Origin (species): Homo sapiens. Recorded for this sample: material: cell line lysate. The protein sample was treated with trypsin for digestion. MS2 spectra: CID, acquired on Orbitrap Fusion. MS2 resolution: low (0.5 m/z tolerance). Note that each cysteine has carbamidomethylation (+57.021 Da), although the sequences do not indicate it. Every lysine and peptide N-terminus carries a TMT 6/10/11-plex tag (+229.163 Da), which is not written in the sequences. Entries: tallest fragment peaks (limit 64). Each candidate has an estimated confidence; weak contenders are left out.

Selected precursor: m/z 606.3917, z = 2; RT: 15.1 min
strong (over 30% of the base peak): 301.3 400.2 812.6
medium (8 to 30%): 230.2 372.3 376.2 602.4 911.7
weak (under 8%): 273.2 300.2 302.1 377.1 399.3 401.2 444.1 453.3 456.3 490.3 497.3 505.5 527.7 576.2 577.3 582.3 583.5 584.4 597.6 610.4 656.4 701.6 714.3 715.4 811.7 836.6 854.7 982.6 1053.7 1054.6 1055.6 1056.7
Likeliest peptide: AVPIPEK
Certainty: 0.99
Modified residues: only the fixed ones
Elemental formula: C51[13C]8H100N10[15N]2O14
Theoretical neutral mass: 1210.7691 Da
Mass error: -0.2 ppm
Bonds covered: 6 of 6
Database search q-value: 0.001
Organism: Homo sapiens
Identified fragments: 273.2 -> a1; 301.3 -> b1; 372.3 -> a2; 376.2 -> y1; 377.1 -> y1 isotope; 400.2 -> b2; 401.2 -> b2 isotope; 456.3 -> y6 2+; 497.3 -> b3; 505.5 -> y2; 584.4 -> y3-H2O; 597.6 -> p-H2O 2+; 602.4 -> y3; 715.4 -> y4; 812.6 -> y5; 836.6 -> b6; 911.7 -> y6